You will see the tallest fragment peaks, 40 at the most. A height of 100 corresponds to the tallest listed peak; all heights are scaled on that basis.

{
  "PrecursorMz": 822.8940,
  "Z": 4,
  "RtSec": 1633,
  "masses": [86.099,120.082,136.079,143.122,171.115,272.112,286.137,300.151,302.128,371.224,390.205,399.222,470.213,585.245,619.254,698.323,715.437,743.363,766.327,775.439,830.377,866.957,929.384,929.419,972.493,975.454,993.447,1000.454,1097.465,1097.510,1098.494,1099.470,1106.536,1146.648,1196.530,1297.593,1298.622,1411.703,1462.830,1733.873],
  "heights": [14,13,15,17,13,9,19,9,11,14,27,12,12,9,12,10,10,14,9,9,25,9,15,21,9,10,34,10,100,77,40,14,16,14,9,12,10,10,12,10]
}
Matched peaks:
mz,ion
86.099,imm(L/I)
120.082,imm(F)
171.115,b1
390.205,y3
743.363,b6
830.377,b7
929.419,y7
975.454,b8-18
993.447,b8
1000.454,y8
1097.510,y9
1106.536,b9
1297.593,y11
Ranked matches:
1. (cam)-LKEDAESYLGESVTEAVITVPAYFNDSQR: 35%
Precursor neutral mass: 3287.547 Da

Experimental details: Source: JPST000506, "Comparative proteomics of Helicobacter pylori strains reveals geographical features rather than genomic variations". The sample: organism: Helicobacter pylori. Protease: trypsin.